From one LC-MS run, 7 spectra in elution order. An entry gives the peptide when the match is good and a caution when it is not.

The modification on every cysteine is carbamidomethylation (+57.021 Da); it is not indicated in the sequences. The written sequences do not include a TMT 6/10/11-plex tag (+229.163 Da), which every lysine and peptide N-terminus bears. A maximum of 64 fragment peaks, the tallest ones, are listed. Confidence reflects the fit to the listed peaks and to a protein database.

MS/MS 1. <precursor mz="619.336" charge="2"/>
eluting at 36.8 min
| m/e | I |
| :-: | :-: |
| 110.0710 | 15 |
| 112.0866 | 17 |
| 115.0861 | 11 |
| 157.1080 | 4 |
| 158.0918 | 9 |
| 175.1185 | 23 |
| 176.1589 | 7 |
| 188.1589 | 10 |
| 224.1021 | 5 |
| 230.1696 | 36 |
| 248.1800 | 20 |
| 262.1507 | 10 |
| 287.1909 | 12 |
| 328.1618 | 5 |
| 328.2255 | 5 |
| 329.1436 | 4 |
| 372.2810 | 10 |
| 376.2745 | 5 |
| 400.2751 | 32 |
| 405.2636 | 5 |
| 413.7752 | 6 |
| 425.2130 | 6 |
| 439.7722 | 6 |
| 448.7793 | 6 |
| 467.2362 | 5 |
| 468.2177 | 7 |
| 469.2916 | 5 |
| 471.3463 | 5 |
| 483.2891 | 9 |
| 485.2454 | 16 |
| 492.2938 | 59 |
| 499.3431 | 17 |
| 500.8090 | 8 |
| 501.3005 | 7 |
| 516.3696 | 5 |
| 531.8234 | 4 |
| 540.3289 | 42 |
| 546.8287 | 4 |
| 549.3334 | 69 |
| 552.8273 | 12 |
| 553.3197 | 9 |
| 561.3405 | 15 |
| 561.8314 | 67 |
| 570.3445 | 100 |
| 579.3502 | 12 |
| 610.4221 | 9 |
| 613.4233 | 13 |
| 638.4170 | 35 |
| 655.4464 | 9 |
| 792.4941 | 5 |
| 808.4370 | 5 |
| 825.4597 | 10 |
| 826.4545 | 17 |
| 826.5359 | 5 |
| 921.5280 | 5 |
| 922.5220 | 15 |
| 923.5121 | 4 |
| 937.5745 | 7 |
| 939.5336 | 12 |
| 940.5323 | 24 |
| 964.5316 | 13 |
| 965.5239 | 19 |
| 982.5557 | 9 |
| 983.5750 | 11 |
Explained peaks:
| m/z | ion |
|---|---|
| 175.1185 | y1 +R |
| 262.1507 | y2 +S |
| 287.1909 | b1 +G |
| 400.2751 | b2 +L |
| 499.3431 | b3 +V |
| 655.4464 | b4 +R |
| 328.2255 | b4^2 |
| 405.2636 | b6^2 +PG |
| 157.1080 | y1-H2O |
| 158.0918 | y1-NH3 |
| 485.2454 | y5-H3PO4 |
| 467.2362 | y8-H2O^2 |
| 638.4170 | b4-NH3 |
| 792.4941 | b6-NH3 |
| 439.7722 | b7-H3PO4^2 |
| 483.2891 | b8-H3PO4^2 |
| 372.2810 | a2 |
| 471.3463 | a3 |
| 570.3445 | parent-H3PO4^2 |
| 112.0866 | imm R-NH3 |
| 230.1696 | tag ion |
Proposed peptide: GLVRPGS(ph)SR
Probability: 80%
Alternatives: GLVRPGSS(ph)R (confidence 20%)
From protein: YLP motif-containing protein 1 (YLPM1, P49750)
Protein's organism: Homo sapiens
Neutral mass: 1236.657 Da

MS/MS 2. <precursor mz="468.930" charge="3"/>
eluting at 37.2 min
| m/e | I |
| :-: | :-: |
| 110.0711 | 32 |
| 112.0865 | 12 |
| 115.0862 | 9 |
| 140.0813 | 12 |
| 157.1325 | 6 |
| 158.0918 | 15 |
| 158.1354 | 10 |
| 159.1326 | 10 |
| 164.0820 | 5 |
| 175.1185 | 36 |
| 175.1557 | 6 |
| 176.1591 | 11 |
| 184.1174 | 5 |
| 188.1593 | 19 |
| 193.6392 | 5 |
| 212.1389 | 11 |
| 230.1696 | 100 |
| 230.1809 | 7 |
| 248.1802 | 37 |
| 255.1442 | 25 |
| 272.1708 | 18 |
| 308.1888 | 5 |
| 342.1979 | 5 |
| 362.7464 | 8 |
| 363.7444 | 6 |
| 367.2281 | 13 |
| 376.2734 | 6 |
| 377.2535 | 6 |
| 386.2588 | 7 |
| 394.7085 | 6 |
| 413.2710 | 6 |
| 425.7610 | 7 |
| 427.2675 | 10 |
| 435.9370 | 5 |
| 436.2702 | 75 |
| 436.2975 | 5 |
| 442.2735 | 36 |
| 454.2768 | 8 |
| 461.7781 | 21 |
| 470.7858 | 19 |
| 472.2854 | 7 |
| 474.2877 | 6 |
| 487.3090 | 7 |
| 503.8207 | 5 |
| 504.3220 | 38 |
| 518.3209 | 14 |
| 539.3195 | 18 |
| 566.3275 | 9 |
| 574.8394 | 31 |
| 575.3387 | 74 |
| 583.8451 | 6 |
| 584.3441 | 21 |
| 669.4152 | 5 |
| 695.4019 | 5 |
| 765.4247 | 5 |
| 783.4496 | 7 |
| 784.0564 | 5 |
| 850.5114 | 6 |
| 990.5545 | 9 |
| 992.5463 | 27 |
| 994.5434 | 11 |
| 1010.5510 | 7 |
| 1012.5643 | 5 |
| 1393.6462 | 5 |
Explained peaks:
| m/z | ion |
|---|---|
| 175.1185 | y1 +R |
| 272.1708 | y2 +P |
| 367.2281 | b1 +H |
| 184.1174 | b1^2 |
| 362.7464 | b2^2 +K |
| 427.2675 | b3^2 +E |
| 158.0918 | y1-NH3 |
| 255.1442 | y2-NH3 |
| 454.2768 | y4-H3PO4 |
| 461.7781 | b4-H3PO4^2 |
| 518.3209 | b5-H3PO4^2 |
| 436.2702 | parent-H3PO4^3 |
| 110.0711 | imm H |
| 112.0865 | imm R-NH3 |
| 230.1696 | tag ion |
Proposed peptide: HKES(ph)LPR
Probability: 99%
Calculated mass: 1403.7692 Da
Cleavages seen: 5 of 6
From protein: Pericentrin (PCNT, O95613)
Protein's organism: Homo sapiens
Neutral mass: 1403.768 Da
Residues the ladder does not order: S4-L5

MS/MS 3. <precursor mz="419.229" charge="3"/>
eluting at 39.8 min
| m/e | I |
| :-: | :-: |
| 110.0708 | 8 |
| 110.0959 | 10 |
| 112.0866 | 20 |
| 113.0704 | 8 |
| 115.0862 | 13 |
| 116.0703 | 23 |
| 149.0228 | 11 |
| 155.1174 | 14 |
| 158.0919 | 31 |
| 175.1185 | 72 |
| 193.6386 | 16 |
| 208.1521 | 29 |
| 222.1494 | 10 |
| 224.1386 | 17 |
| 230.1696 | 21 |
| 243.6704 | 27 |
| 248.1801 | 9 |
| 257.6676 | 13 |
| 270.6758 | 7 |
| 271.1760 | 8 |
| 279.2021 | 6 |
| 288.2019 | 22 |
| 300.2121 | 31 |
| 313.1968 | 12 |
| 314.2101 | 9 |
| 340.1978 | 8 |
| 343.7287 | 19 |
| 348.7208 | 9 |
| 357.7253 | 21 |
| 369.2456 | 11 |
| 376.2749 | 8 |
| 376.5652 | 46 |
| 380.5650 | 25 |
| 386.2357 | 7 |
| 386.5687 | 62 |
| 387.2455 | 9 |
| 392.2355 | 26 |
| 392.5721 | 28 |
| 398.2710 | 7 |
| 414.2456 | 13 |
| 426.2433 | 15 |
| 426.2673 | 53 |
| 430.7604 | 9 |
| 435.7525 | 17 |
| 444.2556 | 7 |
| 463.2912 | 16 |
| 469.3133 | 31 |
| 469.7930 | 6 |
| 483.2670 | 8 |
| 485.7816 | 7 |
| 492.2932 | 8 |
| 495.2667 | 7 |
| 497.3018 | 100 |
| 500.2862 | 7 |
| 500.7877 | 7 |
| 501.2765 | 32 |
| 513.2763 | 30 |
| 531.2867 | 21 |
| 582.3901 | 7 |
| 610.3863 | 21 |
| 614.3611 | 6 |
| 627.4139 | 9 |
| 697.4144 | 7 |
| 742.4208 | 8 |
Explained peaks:
| m/z | ion |
|---|---|
| 175.1185 | y1 +R |
| 288.2019 | y2 +L |
| 193.6386 | b1^2 +R |
| 222.1494 | b2^2 +G |
| 257.6676 | b3^2 +A |
| 627.4139 | b4 +L |
| 314.2101 | b4^2 |
| 357.7253 | b5^2 +S |
| 158.0919 | y1-NH3 |
| 271.1760 | y2-NH3 |
| 444.2556 | y4-H3PO4 |
| 531.2867 | y5-H3PO4 |
| 426.2673 | b2-NH3 |
| 497.3018 | b3-NH3 |
| 610.3863 | b4-NH3 |
| 697.4144 | b5-NH3 |
| 348.7208 | b5-H2O^2 |
| 392.2355 | b6-H3PO4^2 |
| 435.7525 | b7-H3PO4^2 |
| 492.2932 | b8-H3PO4^2 |
| 386.5687 | parent-H3PO4^3 |
| 112.0866 | imm R-NH3 |
| 230.1696 | tag ion |
Proposed peptide: RGALSS(ph)SLR
Probability: 55%
Alternatives: RGALSSS(ph)LR (confidence 30%); RGALS(ph)SSLR (confidence 15%)
From protein: IQ motif and SEC7 domain-containing protein 2 (IQSEC2, Q5JU85)
Protein's organism: Homo sapiens
Neutral mass: 1254.665 Da

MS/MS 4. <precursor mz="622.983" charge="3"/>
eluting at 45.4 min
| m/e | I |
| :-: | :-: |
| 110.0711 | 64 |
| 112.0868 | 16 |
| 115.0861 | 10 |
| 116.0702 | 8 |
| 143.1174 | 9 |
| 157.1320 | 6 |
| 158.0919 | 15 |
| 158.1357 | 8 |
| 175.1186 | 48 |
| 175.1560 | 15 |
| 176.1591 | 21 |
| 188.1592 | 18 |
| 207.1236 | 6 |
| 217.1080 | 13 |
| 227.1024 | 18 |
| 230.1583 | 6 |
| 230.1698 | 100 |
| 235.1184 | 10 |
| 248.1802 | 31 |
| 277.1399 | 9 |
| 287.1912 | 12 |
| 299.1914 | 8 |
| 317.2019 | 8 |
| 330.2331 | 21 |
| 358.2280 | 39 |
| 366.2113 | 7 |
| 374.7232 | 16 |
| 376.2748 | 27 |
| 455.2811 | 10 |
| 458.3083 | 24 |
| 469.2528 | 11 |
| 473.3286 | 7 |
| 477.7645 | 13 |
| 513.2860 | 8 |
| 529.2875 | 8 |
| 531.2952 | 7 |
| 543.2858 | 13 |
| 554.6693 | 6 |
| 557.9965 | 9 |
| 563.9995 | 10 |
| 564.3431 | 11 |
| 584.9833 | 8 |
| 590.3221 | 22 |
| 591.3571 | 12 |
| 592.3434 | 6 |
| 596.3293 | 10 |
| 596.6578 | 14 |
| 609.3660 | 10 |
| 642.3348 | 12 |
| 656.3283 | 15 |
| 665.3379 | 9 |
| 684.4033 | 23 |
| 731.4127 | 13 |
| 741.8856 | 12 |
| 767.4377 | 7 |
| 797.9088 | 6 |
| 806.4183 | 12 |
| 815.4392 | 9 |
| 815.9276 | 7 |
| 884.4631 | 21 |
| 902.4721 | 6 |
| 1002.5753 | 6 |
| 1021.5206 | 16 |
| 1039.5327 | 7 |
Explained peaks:
| m/z | ion |
|---|---|
| 175.1186 | y1 +R |
| 458.3083 | y4 +LGL |
| 684.4033 | y6 +PE |
| 815.4392 | y7 +M |
| 287.1912 | b1 +G |
| 358.2280 | b2 +A |
| 455.2811 | b3 +P |
| 592.3434 | b4 +H |
| 374.7232 | b5^2 +R |
| 158.0919 | y1-NH3 |
| 884.4631 | y8-H3PO4 |
| 1021.5206 | y9-H3PO4 |
| 741.8856 | y13-H3PO4^2 |
| 731.4127 | b5-NH3 |
| 366.2113 | b5-NH3^2 |
| 477.7645 | b7-H3PO4^2 |
| 543.2858 | b8-H3PO4^2 |
| 656.3283 | b10-H3PO4^2 |
| 330.2331 | a2 |
| 564.3431 | a4 |
| 590.3221 | parent-H3PO4^3 |
| 207.1236 | PH-CO internal |
| 227.1024 | PE internal |
| 235.1184 | PH internal |
| 110.0711 | imm H |
| 112.0868 | imm R-NH3 |
| 230.1698 | tag ion |
Proposed peptide: GAPHRHS(ph)MPELGLR
Probability: 99%
Calculated mass: 1865.9287 Da
Cleavages seen: 9 of 13
From protein: Prickle planar cell polarity protein 3 (PRICKLE3, O43900)
Protein's organism: Homo sapiens
Neutral mass: 1865.927 Da
Residues the ladder does not order: H6-S7, P9-E10, L11-L13

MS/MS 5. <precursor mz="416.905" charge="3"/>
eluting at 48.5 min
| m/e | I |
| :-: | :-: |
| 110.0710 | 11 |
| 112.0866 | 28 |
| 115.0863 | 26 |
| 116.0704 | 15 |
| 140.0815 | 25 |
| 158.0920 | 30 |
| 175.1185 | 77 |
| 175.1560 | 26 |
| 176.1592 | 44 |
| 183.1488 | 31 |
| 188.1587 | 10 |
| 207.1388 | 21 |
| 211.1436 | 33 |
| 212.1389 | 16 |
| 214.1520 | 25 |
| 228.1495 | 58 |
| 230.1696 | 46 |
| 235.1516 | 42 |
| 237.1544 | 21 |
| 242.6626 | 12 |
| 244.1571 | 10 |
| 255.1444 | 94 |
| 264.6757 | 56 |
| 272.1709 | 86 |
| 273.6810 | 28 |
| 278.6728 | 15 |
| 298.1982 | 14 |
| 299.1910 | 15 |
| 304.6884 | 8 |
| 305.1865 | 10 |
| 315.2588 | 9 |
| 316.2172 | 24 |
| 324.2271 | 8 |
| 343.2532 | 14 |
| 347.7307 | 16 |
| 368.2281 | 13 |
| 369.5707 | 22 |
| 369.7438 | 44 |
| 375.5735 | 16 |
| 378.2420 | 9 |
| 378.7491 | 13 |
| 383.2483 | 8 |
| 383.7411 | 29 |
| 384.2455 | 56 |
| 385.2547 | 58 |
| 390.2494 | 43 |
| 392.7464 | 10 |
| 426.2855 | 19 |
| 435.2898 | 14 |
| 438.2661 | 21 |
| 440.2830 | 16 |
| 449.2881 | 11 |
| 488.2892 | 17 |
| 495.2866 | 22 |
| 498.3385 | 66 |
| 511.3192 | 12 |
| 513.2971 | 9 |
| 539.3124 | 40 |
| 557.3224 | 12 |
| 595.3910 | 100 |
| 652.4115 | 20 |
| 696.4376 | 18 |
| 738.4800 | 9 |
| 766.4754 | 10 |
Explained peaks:
| m/z | ion |
|---|---|
| 175.1185 | y1 +R |
| 272.1709 | y2 +P |
| 385.2547 | y3 +L |
| 498.3385 | y4 +L |
| 595.3910 | y5 +P |
| 298.1982 | y5^2 |
| 696.4376 | y6 +T |
| 158.0920 | y1-NH3 |
| 255.1444 | y2-NH3 |
| 368.2281 | y3-NH3 |
| 228.1495 | b2-H3PO4^2 |
| 278.6728 | b3-H3PO4^2 |
| 766.4754 | b5-H3PO4 |
| 383.7411 | b5-H3PO4^2 |
| 440.2830 | b6-H3PO4^2 |
| 384.2455 | parent-H3PO4^3 |
| 183.1488 | PL-CO internal |
| 211.1436 | PL internal |
| 324.2271 | PLL internal |
| 112.0866 | imm R-NH3 |
| 230.1696 | tag ion |
Proposed peptide: S(ph)RTPLLPR
Probability: 95%
Calculated mass: 1247.6954 Da
Cleavages seen: 6 of 7
From protein: Serine/arginine repetitive matrix protein 2 (SRRM2, Q9UQ35)
Protein's organism: Homo sapiens
Neutral mass: 1247.693 Da
Residues the ladder does not order: S1-R2

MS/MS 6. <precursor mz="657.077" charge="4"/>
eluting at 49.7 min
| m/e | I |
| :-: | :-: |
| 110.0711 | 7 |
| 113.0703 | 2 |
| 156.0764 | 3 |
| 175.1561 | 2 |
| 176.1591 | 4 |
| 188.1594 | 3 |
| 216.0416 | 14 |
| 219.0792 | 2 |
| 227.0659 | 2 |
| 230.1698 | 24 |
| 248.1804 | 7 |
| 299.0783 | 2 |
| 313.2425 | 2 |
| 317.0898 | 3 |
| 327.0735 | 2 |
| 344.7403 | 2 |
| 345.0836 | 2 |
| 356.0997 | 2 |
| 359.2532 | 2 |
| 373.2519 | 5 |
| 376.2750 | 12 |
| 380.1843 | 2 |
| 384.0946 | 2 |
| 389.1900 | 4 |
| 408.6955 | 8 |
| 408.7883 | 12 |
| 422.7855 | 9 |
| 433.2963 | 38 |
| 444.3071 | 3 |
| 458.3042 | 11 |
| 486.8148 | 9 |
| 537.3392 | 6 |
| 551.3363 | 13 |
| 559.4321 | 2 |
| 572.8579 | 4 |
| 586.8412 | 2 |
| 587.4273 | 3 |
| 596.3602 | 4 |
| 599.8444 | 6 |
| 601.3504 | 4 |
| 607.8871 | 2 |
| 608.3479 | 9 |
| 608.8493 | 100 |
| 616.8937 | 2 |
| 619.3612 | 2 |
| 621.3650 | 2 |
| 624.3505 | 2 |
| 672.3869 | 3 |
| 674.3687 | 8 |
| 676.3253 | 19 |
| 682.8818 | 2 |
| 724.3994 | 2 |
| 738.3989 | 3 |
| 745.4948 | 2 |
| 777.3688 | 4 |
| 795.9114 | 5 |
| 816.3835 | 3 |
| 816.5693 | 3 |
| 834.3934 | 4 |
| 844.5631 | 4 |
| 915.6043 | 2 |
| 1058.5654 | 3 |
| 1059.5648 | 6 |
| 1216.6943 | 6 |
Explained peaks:
| m/z | ion |
|---|---|
| 376.2750 | y1 +K |
| 433.2963 | y2 +G |
| 676.3253 | y3 +Y(ph) |
| 777.3688 | y4 +T |
| 389.1900 | y4^2 |
| 834.3934 | y5 +G |
| 587.4273 | b1 +K |
| 344.7403 | b2^2 +T |
| 745.4948 | b3 +G |
| 373.2519 | b3^2 |
| 844.5631 | b4 +V |
| 422.7855 | b4^2 |
| 915.6043 | b5 +A |
| 458.3042 | b5^2 |
| 486.8148 | b6^2 +G |
| 551.3363 | b7^2 +E |
| 1216.6943 | b8 +D |
| 608.8493 | b8^2 |
| 674.3687 | b9^2 +M |
| 738.3989 | b10^2 +Q |
| 795.9114 | b11^2 +D |
| 380.1843 | y4-H2O^2 |
| 816.3835 | y5-H2O |
| 408.6955 | y5-H2O^2 |
| 599.8444 | b8-H2O^2 |
| 559.4321 | a1 |
| 816.5693 | a4 |
| 317.0898 | TY(ph)-CO internal |
| 327.0735 | TY(ph)-H2O internal |
| 345.0836 | TY(ph) internal |
| 216.0416 | imm Y(ph) |
| 230.1698 | tag ion |
Proposed peptide: KTGVAGEDMQDNSGTY(ph)GK
Probability: 95%
Calculated mass: 2624.2762 Da
Cleavages seen: 16 of 17
From protein: Protein kinase C delta type (PRKCD, Q05655)
Protein's organism: Homo sapiens
Neutral mass: 2624.279 Da
Residues the ladder does not order: N12-S13

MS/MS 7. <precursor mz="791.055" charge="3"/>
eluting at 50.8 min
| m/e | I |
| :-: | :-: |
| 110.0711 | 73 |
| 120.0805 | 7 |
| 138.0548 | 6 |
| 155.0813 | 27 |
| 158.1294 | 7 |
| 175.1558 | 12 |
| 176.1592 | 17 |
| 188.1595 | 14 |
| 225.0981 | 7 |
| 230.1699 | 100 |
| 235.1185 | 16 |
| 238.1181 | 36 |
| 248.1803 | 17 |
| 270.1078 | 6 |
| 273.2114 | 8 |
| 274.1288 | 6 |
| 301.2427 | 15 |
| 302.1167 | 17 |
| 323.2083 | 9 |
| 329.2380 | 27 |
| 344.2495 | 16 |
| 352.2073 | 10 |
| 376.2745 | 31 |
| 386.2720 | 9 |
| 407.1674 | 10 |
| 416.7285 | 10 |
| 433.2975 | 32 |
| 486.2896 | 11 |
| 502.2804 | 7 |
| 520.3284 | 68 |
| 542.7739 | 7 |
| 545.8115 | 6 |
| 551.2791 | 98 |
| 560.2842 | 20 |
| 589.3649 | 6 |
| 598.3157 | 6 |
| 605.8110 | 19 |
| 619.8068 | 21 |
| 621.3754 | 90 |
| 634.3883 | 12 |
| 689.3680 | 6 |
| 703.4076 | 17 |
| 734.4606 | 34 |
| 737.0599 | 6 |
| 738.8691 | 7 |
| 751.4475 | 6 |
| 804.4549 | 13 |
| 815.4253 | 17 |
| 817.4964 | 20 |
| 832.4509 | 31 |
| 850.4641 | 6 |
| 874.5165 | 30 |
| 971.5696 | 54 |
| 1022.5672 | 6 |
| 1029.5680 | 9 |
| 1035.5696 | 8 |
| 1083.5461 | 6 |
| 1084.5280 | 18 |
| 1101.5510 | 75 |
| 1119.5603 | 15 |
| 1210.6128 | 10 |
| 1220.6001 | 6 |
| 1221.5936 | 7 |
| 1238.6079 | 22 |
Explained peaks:
| m/z | ion |
|---|---|
| 376.2745 | y1 +K |
| 433.2975 | y2 +G |
| 520.3284 | y3 +S |
| 621.3754 | y4 +T |
| 734.4606 | y5 +L |
| 1035.5696 | y8 +PGM(ox) |
| 386.2720 | b1 +R |
| 634.3883 | b3 +TF |
| 817.4964 | y6-CH4SO |
| 874.5165 | y7-CH4SO |
| 971.5696 | y8-CH4SO |
| 703.4076 | b4-H3PO4 |
| 352.2073 | b4-H3PO4^2 |
| 832.4509 | b5-H3PO4 |
| 416.7285 | b5-H3PO4^2 |
| 1101.5510 | b8-H3PO4 |
| 551.2791 | b8-H3PO4^2 |
| 1238.6079 | b9-H3PO4 |
| 619.8068 | b9-H3PO4^2 |
| 155.0813 | PG internal |
| 235.1185 | HP internal |
| 270.1078 | PGD internal |
| 302.1167 | PGM(ox) internal |
| 407.1674 | PGDH internal |
| 110.0711 | imm H |
| 120.0805 | imm F |
| 230.1699 | tag ion |
Proposed peptide: RTFS(ph)EPGDHPGM(ox)LTSGK
Probability: 95%
Calculated mass: 2370.1445 Da
Cleavages seen: 8 of 16
From protein: Uridine-cytidine kinase 1 (UCK1, Q9HA47)
Protein's organism: Homo sapiens
Neutral mass: 2370.143 Da
Residues the ladder does not order: T2-F3, S4-H9, P10-M12

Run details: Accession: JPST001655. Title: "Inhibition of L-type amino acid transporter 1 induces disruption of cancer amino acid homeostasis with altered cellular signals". The sample was prepared from Homo sapiens. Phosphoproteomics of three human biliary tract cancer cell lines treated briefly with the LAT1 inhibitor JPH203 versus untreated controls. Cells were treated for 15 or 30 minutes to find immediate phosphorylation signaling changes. Experimental condition: material: biliary tract cancer cells; strain: KKU-100; time: 30 min; extract: Fe(III)-IMAC phosphopeptide enrichment. Digestion of the proteins employed trypsin. The mass spectrometer was Q Exactive.